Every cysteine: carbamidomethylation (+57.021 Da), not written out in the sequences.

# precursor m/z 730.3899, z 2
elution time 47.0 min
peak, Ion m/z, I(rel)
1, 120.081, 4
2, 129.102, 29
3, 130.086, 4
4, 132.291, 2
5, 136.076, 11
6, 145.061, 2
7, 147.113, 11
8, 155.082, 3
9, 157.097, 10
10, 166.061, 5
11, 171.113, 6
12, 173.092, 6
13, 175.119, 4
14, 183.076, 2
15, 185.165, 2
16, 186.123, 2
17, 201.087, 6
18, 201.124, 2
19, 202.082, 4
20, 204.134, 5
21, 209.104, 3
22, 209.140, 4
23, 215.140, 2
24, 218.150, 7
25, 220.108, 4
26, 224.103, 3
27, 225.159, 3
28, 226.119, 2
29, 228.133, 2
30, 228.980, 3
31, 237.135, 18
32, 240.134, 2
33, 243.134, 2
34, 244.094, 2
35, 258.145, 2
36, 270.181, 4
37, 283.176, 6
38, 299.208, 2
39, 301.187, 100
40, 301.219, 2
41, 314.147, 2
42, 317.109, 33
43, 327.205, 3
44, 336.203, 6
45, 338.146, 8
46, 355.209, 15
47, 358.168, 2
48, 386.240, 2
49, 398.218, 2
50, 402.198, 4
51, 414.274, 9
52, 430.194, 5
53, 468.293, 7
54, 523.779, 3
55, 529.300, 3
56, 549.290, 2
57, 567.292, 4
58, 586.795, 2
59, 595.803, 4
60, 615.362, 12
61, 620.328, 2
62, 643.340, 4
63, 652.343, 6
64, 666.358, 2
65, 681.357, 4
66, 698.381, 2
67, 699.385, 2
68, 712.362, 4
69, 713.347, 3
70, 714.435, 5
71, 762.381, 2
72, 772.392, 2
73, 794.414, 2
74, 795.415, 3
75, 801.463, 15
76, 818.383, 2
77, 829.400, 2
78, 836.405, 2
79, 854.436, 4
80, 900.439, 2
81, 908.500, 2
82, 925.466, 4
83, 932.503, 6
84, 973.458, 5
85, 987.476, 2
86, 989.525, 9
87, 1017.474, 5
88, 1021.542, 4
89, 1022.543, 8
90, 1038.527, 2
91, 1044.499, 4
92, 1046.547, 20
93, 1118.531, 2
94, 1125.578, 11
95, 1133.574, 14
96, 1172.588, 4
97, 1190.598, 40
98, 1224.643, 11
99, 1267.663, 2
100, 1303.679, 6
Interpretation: GVIGSGGMSVFLHAK
Certainty: confident
Precursor mass error: -0.0 ppm; Explained intensity: 40%; Bond coverage: 13 of 14; Residues the ladder does not order: G1-V2
Peak annotations:
  1190.598 y12
  129.102 a2
  1046.547 y10
  355.209 y3
  801.463 y7
  1133.574 y11
  615.362 y5
  147.113 y1
  157.097 b2
  989.525 y9
  468.293 y4
  218.150 y2
  932.503 y8
  652.343 y13++
  1303.679 y13
  714.435 y6
  202.082 internal-GSG
  270.181 b3
  595.803 y12++
  1172.588 y12-H2O
  120.081 imm F
  130.086 y1-NH3
  567.292 y11++
  643.340 y13-H2O++
  327.205 b4
  523.779 y10++
  258.145 internal-IGS
  240.134 internal-IGS-H2O
  201.124 y2-NH3
  299.208 a4
  586.795 y12-H2O++
  398.218 internal-FLH

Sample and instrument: Digestion was done with trypsin. Mass spectrometer Orbitrap Exploris 480, fragmentation HCD.